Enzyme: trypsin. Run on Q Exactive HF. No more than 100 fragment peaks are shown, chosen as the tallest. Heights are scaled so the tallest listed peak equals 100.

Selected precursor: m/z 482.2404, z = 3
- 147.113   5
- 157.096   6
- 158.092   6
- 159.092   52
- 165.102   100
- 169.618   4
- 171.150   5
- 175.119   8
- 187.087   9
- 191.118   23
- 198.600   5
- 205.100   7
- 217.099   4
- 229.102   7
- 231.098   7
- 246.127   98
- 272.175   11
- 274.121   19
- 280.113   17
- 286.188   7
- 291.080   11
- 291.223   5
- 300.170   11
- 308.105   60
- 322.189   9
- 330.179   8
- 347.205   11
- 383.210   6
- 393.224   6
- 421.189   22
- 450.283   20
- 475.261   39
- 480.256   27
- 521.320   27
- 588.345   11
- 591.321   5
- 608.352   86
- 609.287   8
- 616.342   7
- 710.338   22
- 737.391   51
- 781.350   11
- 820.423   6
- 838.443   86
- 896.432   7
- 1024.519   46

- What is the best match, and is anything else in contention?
  FC(cam)IWTESAFRK
ID confidence: 99%

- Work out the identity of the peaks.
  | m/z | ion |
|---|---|
| 147.113 | y1 |
| 159.092 | imm. W |
| 231.098 | TE internal |
| 246.127 | C(cam)I-CO internal |
| 272.175 | IW-CO internal |
| 274.121 | C(cam)I internal |
| 280.113 | a2 |
| 286.188 | y2-NH3 |
| 300.170 | IW internal |
| 308.105 | b2 |
| 421.189 | b3 |
| 450.283 | y3 |
| 521.320 | y4 |
| 591.321 | y5-NH3 |
| 608.352 | y5 |
| 737.391 | y6 |
| 820.423 | y7-H2O |
| 838.443 | y7 |
| 1024.519 | y8 |

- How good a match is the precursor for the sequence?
  The computed m/z is 482.2396; the error is therefore +1.7 ppm.

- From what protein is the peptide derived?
  Large ribosomal subunit protein uL4 (RPL4, P36578), residues 249 to 259.

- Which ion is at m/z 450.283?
  That peak, m/z 450.283, is y3: the last 3 residues (FRK), charge 1+.